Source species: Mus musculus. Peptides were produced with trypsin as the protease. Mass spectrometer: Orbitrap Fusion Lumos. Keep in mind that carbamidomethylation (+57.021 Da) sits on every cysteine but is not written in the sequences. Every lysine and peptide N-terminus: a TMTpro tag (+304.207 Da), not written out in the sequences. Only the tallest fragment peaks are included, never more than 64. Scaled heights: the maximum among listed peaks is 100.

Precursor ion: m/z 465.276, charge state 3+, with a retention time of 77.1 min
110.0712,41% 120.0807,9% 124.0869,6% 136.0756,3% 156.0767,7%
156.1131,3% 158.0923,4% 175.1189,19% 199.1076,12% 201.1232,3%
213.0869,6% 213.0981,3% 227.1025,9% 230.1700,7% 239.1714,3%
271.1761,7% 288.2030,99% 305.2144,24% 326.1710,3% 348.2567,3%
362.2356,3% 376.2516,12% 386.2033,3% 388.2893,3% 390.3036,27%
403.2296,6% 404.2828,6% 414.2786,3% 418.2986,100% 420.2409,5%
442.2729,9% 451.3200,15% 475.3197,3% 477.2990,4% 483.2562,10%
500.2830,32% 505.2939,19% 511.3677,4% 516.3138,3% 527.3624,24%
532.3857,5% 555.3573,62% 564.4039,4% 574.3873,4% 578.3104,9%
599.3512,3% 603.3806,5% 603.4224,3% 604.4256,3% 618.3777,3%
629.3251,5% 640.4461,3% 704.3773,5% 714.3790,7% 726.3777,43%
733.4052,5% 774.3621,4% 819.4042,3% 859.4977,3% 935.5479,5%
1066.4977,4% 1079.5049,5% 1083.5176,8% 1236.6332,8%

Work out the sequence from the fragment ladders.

With a charge of 3+, the precursor at m/z 465.276 amounts to 1392.806 Da as a neutral molecule.

Reading the y ions from the C-terminus, with water plus a proton (19.018) as the start:
y1 175.1189: +156.1011 = R
y2 288.2030: +113.0841 = L/I
y3 403.2296: +115.0266 = D
y4 500.2830: +97.0534 = P
y5 629.3251: +129.0421 = E
y6 726.3777: +97.0526 = P
Difference between MH+ and the last y ion: 667.44 = an unassigned stretch

From a start of one proton (1.007), the b ions read from the N-terminal end:
b1 418.2986: +417.2913 = L/I with the terminal +304.21
b2 555.3573: +137.0587 = H

b 555.3573 plus y 726.3777 differs from the neutral mass plus two protons by 113.09 = L/I

Sequence matched: IHIPEPDLR (theoretical mass 1392.805 Da). The mass differences alone cannot distinguish L from I.

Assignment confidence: 0.99
Assignments:
175.1189 → y1
288.2030 → y2
403.2296 → y3
500.2830 → y4
629.3251 → y5
726.3777 → y6
418.2986 → b1
555.3573 → b2
158.0923 → y1-17
271.1761 → y2-17
386.2033 → y3-17
483.2562 → y4-17
390.3036 → a1
527.3624 → a2
640.4461 → a3
199.1076 → int(PE-28)
213.0869 → int(PD)
227.1025 → int(PE)
326.1710 → int(PDL)
110.0712 → imm. H
305.2144 → intact tag